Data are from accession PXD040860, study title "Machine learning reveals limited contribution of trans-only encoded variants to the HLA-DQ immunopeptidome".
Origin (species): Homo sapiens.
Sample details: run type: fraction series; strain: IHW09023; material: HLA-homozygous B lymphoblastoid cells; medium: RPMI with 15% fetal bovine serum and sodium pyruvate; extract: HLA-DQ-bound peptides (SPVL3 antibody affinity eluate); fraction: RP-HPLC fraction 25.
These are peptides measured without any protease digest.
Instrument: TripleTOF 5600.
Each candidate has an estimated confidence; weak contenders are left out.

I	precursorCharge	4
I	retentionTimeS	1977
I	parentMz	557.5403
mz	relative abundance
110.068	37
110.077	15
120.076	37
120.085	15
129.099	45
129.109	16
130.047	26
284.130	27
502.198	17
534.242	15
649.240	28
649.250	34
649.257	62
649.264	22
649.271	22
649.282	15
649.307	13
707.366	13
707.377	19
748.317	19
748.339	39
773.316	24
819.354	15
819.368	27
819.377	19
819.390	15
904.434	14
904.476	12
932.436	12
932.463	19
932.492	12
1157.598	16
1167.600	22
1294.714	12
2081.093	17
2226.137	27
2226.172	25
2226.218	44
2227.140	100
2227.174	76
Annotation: 284.130 y2 +HQ; 707.366 y5 +YFL; 1167.600 y9; 534.242 b4; 649.257 b5 +D; 748.317 b6 +V; 819.368 b7 +A; 932.436 b8 +L; 2081.093 b17; 130.047 y1-NH3; 1157.598 b10-NH3; 120.085 a1; 2227.140 precursor; 502.198 internal DRDD
Interpretation: FDRDDVALKNFAKYFLHQ, 0.99
Theoretical neutral mass: 2226.1222 Da; Bond coverage: 9 of 17; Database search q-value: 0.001; Neutral mass: 2226.132 Da; Residues the ladder does not order: F1-D4, N10-K13, Y14-L16